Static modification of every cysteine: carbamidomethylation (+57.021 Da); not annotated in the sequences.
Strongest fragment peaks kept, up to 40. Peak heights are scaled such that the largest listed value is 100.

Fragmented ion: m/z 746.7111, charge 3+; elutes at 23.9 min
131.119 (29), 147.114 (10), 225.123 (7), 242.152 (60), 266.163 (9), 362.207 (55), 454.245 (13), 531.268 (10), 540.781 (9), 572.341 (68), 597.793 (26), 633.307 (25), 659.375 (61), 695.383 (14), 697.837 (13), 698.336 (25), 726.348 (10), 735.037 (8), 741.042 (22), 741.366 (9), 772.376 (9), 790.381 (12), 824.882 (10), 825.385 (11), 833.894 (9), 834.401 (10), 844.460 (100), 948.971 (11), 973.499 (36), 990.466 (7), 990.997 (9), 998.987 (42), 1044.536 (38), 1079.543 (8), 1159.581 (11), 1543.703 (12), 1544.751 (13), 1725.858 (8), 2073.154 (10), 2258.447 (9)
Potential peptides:
* LQTSHKPSAEDAEGQSPLSQK 99%
Modifications: none; Formula: C93H152N28O36; Explained intensity: 82%; Bonds covered: 11 of 20; Protein match: Nuclear receptor-binding factor 2 (NRBF2, Q96F24); Protein positions: 98-118; Organism: Homo sapiens; Observed mass: 2237.111 Da; Residues whose order the peaks leave open: L1-Q2, T3-K6, P7-E10, P17-L18, S19-Q20
Fragment assignments: [(147.114, "y1+"), (362.207, "y3+"), (572.341, "y5+"), (659.375, "y6+"), (844.460, "y8+"), (973.499, "y9+"), (1044.536, "y10+"), (1159.581, "y11+"), (772.376, "y15++"), (998.987, "y19++"), (242.152, "b2+"), (695.383, "b6+"), (1079.543, "b10+"), (597.793, "b11++"), (633.307, "b12++"), (697.837, "b13++"), (726.348, "b14++"), (790.381, "b15++"), (833.894, "b16++"), (990.466, "y19-NH3++"), (225.123, "b2-NH3+"), (531.268, "b10-H2O++"), (824.882, "b16-H2O++"), (825.385, "b16-NH3++"), (741.042, "prec-NH3+++"), (266.163, "internal-HK"), (454.245, "internal-TSHK"), (834.401, "b16++ M+1")]

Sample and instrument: Taxonomy: Homo sapiens. Which fragmentation method? HCD.